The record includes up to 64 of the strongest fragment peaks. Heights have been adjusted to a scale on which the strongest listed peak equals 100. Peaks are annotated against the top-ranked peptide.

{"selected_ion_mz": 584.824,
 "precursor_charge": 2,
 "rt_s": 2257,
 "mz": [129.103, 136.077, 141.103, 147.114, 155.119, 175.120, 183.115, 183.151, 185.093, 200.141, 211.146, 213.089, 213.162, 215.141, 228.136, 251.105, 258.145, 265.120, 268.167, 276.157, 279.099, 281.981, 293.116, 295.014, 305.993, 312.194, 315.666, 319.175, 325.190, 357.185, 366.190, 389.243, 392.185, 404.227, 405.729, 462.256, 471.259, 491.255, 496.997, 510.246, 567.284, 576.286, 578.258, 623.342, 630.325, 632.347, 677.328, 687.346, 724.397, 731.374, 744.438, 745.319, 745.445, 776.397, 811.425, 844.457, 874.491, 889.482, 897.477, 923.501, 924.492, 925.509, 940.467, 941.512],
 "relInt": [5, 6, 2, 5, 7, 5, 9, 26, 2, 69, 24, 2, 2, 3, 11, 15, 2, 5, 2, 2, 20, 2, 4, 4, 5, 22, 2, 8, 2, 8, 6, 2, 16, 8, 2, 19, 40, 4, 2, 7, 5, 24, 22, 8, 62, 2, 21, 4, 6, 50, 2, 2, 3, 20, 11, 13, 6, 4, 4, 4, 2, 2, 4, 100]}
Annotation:
  175.120 y_1 +R
  404.227 y_3 +TQ
  630.325 y_5 +PE
  315.666 y_5++
  731.374 y_6 +T
  366.190 y_6++
  844.457 y_7 +L
  941.512 y_8 +P
  471.259 y_8++
  228.136 b_2 +NI
  325.190 b_3 +P
  357.185 y_6-H2O++
  923.501 y_8-H2O
  924.492 y_8-NH3
  462.256 y_8-H2O++
  200.141 a_2
  183.151 int IP-CO
  211.146 int IP
  215.141 int LT
  312.194 int PLT
Proposed peptide: NIPLTPETQR
Certainty: very strong
Cleavages seen: 6 of 9
Residues the ladder does not order: N1-I2, P6-E7, T8-Q9

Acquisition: Sample from Homo sapiens. Which fragmentation method? HCD.